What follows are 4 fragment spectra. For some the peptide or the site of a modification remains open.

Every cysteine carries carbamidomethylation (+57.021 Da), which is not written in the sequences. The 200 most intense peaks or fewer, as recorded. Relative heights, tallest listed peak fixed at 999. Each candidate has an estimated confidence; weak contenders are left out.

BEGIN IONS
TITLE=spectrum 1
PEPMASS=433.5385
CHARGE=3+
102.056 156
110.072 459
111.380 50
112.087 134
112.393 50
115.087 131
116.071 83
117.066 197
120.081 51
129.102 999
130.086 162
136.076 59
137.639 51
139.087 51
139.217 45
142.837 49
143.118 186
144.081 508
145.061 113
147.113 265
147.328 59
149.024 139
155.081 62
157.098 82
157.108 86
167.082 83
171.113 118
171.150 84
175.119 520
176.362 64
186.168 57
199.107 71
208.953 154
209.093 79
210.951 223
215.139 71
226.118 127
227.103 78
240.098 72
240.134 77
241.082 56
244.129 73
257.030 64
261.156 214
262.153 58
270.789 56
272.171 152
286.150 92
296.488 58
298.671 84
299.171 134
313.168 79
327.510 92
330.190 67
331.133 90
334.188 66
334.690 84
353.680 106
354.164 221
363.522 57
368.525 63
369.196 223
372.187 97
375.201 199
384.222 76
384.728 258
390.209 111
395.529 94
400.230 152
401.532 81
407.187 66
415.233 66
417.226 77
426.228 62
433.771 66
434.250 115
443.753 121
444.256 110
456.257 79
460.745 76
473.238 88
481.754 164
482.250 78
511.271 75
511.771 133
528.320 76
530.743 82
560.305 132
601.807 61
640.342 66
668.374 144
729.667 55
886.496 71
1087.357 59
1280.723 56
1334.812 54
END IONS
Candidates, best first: unknown

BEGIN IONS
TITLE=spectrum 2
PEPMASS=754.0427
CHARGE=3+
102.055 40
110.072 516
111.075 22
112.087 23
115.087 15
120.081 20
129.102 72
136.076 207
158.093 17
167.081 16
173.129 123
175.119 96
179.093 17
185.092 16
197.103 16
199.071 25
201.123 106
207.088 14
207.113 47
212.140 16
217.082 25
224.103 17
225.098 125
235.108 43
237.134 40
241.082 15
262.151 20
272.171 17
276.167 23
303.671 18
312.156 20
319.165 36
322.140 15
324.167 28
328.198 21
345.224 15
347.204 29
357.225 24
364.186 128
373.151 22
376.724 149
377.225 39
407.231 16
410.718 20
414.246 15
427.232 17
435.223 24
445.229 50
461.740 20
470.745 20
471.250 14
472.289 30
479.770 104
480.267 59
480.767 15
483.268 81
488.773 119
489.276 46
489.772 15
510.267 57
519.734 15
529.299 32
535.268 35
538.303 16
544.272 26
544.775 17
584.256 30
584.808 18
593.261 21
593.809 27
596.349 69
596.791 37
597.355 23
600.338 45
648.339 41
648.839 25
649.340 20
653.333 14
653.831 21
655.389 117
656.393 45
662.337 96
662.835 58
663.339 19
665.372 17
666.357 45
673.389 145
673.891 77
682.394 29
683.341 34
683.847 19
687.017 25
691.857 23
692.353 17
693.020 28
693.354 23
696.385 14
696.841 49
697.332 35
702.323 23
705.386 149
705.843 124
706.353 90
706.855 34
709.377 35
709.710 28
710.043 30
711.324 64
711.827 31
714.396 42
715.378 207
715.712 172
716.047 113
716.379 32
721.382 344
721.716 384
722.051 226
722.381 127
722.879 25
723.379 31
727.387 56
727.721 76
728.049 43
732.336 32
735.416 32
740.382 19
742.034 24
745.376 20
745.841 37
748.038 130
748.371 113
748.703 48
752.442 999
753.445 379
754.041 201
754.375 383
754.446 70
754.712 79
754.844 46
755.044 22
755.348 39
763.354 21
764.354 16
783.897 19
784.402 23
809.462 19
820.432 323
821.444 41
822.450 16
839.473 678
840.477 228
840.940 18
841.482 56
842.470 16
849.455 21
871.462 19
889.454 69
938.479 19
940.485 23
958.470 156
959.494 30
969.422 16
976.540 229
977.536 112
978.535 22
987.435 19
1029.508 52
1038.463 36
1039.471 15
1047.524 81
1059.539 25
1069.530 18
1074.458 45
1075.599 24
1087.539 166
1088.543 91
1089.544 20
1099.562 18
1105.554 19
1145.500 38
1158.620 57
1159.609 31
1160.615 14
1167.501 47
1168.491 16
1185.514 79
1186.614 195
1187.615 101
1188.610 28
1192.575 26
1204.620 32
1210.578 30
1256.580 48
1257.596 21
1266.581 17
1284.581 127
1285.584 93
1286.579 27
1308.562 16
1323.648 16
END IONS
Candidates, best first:
* LSRGS[+79.9663]ISSTSEVHSPPNVGLR | 0.85
Chemical formula: C91H155N30O35P; Matched intensity: 64%
Interpreted peaks:
mz,ion
102.055,E immonium
110.072,H immonium
111.075,H immonium iso1
112.087,R-NH3 immonium
158.093,y1-NH3+
167.081,internal SP-H2O
173.129,a2+
175.119,y1+
185.092,internal SP
197.103,internal HS-CO
199.071,internal SE-H2O
201.123,b2+
207.088,internal HS-H2O
217.082,internal SE
225.098,internal HS
237.134,internal VH
324.167,internal VHS
328.198,y6++
345.224,y3+
357.225,b3+
376.724,y7++
377.225,y7++ iso1
414.246,b4+
483.268,b5-H3PO4+
488.773,y9++
489.276,y9++ iso1
489.772,y9++ iso2
519.734,b10-H2O++
529.299,y10-H2O++
538.303,y10++
544.272,b11-H3PO4++
544.775,b11-H3PO4++ iso1
584.256,b11-H2O++
593.261,b11++
593.809,b12-H3PO4++
596.349,b6-H3PO4+
597.355,b6-H3PO4+ iso1
655.389,y6+
656.393,y6+ iso1
662.337,b13-H3PO4++
662.835,b13-H3PO4++ iso1
663.339,b13-H3PO4++ iso2
702.323,b13-H2O++
711.324,b13++
711.827,b13++ iso1
721.382,p-H3PO4+++
721.716,p-H3PO4+++ iso1
722.051,p-H3PO4+++ iso2
722.381,p-H3PO4+++ iso3
735.416,y7-NH3+
740.382,y14++
745.841,b14-H2O++
748.038,p-H2O+++
748.371,p-H2O+++ iso1
748.703,p-H2O+++ iso2
752.442,y7+
753.445,y7+ iso1
754.041,p+++
754.375,p+++ iso1
754.446,y7+ iso2
754.712,p+++ iso2
755.044,p+++ iso3
763.354,b7-H2O+
764.354,b7-H2O+ iso1
783.897,y15++
784.402,y15++ iso1
839.473,y8+
840.477,y8+ iso1
841.482,y8+ iso2
871.462,b9-H3PO4+
976.540,y9+
977.536,y9+ iso1
978.535,y9+ iso2
1038.463,b10-H2O+
1039.471,b10-H2O+ iso1
1075.599,y10+
1087.539,b11-H3PO4+
1088.543,b11-H3PO4+ iso1
1089.544,b11-H3PO4+ iso2
1167.501,b11-H2O+
1168.491,b11-H2O+ iso1
1185.514,b11+
1186.614,b12-H3PO4+
1187.615,b12-H3PO4+ iso1
1188.610,b12-H3PO4+ iso2
1256.580,a12+
1257.596,a12+ iso1
1266.581,b12-H2O+
1284.581,b12+
1285.584,b12+ iso1
1286.579,b12+ iso2

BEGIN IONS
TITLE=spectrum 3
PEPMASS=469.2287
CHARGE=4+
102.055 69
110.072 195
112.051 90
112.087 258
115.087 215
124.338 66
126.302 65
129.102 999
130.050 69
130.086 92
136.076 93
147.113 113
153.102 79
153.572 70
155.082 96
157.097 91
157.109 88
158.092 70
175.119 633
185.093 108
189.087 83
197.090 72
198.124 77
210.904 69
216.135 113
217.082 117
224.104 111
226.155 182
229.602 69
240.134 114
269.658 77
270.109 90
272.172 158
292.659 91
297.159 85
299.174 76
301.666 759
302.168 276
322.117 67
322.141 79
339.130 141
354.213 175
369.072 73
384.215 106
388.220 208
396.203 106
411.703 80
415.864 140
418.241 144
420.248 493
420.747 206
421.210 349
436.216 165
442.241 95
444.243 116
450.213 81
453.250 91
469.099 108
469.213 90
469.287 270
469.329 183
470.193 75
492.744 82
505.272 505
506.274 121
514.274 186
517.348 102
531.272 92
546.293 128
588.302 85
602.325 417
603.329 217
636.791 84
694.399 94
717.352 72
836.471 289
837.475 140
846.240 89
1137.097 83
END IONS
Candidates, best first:
* AANRTPPKS[+79.9663]PGDPSKDR | 0.95
* AANRT[+79.9663]PPKSPGDPSKDR | 0.05
Chemical formula: C74H125N26O29P; Matched intensity: 40%
Interpreted peaks, taking the likeliest candidate:
mz,ion
112.087,R-NH3 immonium
115.087,a2+
157.109,y1-H2O+
158.092,y1-NH3+
175.119,y1+
270.109,internal PGD
292.659,y5-H2O++
297.159,b6-H2O++
301.666,y5++
302.168,y5++ iso1
396.203,b4-NH3+
418.241,y3+
436.216,y8++
453.250,b9-H3PO4++
505.272,y4+
506.274,y4+ iso1
514.274,b5+
602.325,y5+
603.329,y5+ iso1
636.791,b12++
717.352,y6+
836.471,b8+
837.475,b8+ iso1

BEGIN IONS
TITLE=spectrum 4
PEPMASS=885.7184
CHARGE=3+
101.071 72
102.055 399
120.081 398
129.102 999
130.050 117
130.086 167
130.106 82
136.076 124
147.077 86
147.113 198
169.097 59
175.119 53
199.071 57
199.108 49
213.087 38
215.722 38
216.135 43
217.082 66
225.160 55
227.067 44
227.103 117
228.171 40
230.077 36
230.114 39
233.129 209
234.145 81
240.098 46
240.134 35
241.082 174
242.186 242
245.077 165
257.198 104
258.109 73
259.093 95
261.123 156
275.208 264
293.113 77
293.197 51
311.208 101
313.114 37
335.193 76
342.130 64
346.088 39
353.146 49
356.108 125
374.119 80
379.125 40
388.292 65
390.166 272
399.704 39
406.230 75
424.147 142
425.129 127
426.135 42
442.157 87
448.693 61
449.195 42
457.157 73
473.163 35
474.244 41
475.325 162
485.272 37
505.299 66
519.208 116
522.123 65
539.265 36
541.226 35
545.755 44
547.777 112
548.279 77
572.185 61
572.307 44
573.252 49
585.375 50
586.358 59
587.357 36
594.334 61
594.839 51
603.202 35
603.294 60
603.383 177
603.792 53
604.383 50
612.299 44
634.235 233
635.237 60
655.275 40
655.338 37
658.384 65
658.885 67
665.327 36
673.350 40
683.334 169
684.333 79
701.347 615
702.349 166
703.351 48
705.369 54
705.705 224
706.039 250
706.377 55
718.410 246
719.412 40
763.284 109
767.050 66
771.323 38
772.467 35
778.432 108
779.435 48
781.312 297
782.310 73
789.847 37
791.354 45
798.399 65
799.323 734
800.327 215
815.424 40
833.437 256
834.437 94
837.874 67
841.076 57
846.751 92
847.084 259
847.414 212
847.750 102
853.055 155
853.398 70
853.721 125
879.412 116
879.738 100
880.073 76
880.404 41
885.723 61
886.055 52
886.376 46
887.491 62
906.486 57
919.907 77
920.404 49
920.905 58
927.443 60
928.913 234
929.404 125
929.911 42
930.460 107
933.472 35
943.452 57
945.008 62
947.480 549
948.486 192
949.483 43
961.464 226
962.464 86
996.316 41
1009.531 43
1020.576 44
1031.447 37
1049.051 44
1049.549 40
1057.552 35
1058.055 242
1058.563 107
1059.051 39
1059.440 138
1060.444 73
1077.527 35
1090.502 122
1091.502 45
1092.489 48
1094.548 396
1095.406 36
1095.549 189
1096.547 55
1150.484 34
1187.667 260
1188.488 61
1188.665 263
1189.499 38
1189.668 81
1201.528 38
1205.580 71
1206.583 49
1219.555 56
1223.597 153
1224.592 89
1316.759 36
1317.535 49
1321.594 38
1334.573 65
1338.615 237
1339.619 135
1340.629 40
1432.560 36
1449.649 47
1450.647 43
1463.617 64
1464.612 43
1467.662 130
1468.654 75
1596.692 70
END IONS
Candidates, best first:
* KLS[+79.9663]SSSEPYEEDEFNDDQSIKK | 0.40
* KLSS[+79.9663]SSEPYEEDEFNDDQSIKK | 0.25
* KLSSS[+79.9663]SEPYEEDEFNDDQSIKK | 0.20
* KLSSSS[+79.9663]EPYEEDEFNDDQSIKK | 0.15
Interpreted peaks, taking the likeliest candidate:
mz,ion
101.071,Q immonium
102.055,E immonium
120.081,F immonium
129.102,y1-H2O+
130.086,y1-NH3+
130.106,y1-H2O+ iso1
136.076,Y immonium
147.113,y1+
199.071,internal SE-H2O
199.108,internal EP-CO
217.082,internal SE
225.160,b2-NH3+
227.067,internal ED-H2O
227.103,internal EP
230.077,internal ND
233.129,internal PY-CO
240.098,b4-NH3++
241.082,internal EE-H2O
242.186,b2+
245.077,internal ED
257.198,y2-H2O+
259.093,internal EE
261.123,internal PY
275.208,y2+
293.113,internal YE
311.208,b3-H3PO4+
356.108,internal EED-H2O
374.119,internal EED
388.292,y3+
390.166,internal EPY
399.704,b8-H3PO4++
448.693,b8++
449.195,b8++ iso1
473.163,internal NDDQ
474.244,y8++
475.325,y4+
485.272,b5-H3PO4+
519.208,internal EPYE
539.265,y9-NH3++
545.755,b10-H3PO4++
547.777,y9++
548.279,y9++ iso1
572.307,b6-H3PO4+
585.375,y5-H2O+
586.358,y5-NH3+
587.357,y5-NH3+ iso1
603.294,y10-H2O++
603.383,y5+
603.792,y10-H2O++ iso1
604.383,y5+ iso1
612.299,y10++
634.235,internal PYEED
635.237,internal PYEED iso1
701.347,b7-H3PO4+
702.349,b7-H3PO4+ iso1
703.351,b7-H3PO4+ iso2
718.410,y6+
719.412,y6+ iso1
763.284,internal PYEEDE
771.323,a7+
789.847,y13-H2O++
798.399,b8-H3PO4+
799.323,b7+
800.327,b7+ iso1
815.424,y7-H2O+
833.437,y7+
834.437,y7+ iso1
853.055,p-H3PO4+++
853.398,p-H3PO4+++ iso1
853.721,p-H3PO4+++ iso2
885.723,p+++
886.055,p+++ iso1
886.376,p+++ iso2
919.907,y15-H2O++
920.404,y15-H2O++ iso1
920.905,y15-H2O++ iso2
928.913,y15++
929.404,y15++ iso1
929.911,y15++ iso2
930.460,y8-NH3+
947.480,y8+
948.486,y8+ iso1
949.483,y8+ iso2
961.464,b9-H3PO4+
962.464,b9-H3PO4+ iso1
1031.447,a9+
1059.440,b9+
1060.444,b9+ iso1
1077.527,y9-NH3+
1090.502,b10-H3PO4+
1091.502,b10-H3PO4+ iso1
1092.489,b10-H3PO4+ iso2
1094.548,y9+
1095.549,y9+ iso1
1096.547,y9+ iso2
1188.488,b10+
1189.499,b10+ iso1
1205.580,y10-H2O+
1206.583,y10-H2O+ iso1
1219.555,b11-H3PO4+
1223.597,y10+
1224.592,y10+ iso1
1317.535,b11+
1321.594,y11-NH3+
1334.573,b12-H3PO4+
1338.615,y11+
1339.619,y11+ iso1
1340.629,y11+ iso2
1432.560,b12+
1449.649,y12-H2O+
1450.647,y12-H2O+ iso1
1463.617,b13-H3PO4+
1464.612,b13-H3PO4+ iso1
1467.662,y12+
1468.654,y12+ iso1
1596.692,y13+

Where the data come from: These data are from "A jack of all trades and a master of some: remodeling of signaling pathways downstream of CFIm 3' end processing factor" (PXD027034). The material is from Homo sapiens. Spectra from Q Exactive HF.